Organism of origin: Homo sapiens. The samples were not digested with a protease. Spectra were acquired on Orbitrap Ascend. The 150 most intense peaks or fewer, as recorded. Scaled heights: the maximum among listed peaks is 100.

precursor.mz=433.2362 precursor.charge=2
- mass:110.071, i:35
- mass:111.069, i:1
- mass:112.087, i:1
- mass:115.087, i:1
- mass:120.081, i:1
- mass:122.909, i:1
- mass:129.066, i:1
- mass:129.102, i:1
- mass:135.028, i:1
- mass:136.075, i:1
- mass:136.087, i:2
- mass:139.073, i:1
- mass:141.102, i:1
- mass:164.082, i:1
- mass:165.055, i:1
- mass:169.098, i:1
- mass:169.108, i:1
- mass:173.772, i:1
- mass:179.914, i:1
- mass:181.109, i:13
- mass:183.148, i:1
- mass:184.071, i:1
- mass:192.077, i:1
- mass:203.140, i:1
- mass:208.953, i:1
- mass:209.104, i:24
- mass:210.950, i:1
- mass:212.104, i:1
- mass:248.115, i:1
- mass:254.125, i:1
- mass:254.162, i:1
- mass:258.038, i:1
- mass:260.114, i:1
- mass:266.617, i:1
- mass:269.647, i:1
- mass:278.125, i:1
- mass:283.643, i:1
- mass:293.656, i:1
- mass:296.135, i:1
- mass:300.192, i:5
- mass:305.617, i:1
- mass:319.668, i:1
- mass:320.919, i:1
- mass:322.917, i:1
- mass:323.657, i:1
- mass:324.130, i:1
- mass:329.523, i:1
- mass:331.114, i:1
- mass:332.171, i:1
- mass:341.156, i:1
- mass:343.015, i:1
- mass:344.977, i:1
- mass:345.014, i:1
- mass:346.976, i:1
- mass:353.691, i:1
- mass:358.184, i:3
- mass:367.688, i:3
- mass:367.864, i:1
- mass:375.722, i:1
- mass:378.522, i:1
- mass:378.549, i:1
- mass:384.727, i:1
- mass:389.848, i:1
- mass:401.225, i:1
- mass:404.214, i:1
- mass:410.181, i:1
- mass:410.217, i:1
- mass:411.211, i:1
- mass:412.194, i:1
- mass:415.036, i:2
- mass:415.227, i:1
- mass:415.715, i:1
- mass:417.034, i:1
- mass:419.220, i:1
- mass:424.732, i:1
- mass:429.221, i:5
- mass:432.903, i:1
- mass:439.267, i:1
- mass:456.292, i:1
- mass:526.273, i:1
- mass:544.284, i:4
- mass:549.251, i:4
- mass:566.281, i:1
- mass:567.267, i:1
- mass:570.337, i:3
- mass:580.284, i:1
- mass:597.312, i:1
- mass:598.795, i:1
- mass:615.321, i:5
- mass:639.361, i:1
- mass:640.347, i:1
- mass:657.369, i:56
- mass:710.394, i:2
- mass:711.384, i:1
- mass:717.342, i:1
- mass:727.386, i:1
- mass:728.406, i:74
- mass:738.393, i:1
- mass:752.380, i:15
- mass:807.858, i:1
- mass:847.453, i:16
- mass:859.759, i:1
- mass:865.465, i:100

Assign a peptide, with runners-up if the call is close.
  HASNRPAL, probability 99%

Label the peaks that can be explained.
110.071 = immonium H | 112.087 = immonium R-17 | 141.102 = internal PA-28 | 169.098 = internal PA | 181.109 = a2 | 203.140 = y2 | 209.104 = b2 | 254.162 = internal RP | 278.125 = b3-18 | 283.643 = b5(2+) | 296.135 = b3 | 300.192 = y3 | 323.657 = b6-17(2+) | 332.171 = b6(2+) | 358.184 = internal SNR | 367.688 = b7(2+) | 410.181 = b4 | 429.221 = internal ASNR | 439.267 = y4-17 | 456.292 = y4 | 549.251 = b5-17 | 566.281 = b5 | 570.337 = y5 | 639.361 = y6-18 | 640.347 = y6-17 | 657.369 = y6 | 710.394 = y7-18 | 711.384 = y7-17 | 717.342 = b7-17 | 728.406 = y7 | 865.465 = precursor

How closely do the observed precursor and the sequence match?
Taking 433.2356 as the calculated m/z, the error equals +1.4 ppm.

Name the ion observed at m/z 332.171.
The m/z 332.171 peak is b6(2+), meaning the first 6 residues (HASNRP), charge 2+.

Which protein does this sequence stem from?
mRNA-decapping enzyme 1B (DCP1B, Q8IZD4), residues 466 to 473.

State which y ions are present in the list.
y2, y3, y4, y5, y6 and y7.